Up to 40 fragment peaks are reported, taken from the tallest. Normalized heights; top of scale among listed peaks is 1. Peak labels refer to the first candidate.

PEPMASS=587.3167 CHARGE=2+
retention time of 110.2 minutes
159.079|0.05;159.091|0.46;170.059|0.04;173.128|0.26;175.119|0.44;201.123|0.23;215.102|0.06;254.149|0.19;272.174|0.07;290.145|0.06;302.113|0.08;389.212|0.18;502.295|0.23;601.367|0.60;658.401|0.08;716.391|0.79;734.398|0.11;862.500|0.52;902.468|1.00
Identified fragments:
175.119  y1
290.145  y2
389.212  y3
502.295  y4
601.367  y5
716.391  y6
902.468  y7
159.079  b2
254.149  b3-H2O
173.128  internal SI-CO
201.123  internal SI
215.102  internal DV
302.113  internal WD
159.091  immonium W
Proposed sequence: ASIWDVIVDR, 99%
Mods: none
Calculated monoisotopic mass: 1172.6190 Da
Precursor error: -0.1 ppm
Bond coverage: 8 of 9
Observed mass: 1172.619 Da

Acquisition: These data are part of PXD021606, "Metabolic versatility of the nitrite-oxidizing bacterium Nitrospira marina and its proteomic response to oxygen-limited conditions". Source species: Nitrospira marina Nb-295. Experimental condition: strain: Nb-295; material: cells. Protein cleavage by trypsin. Acquired on Q Exactive.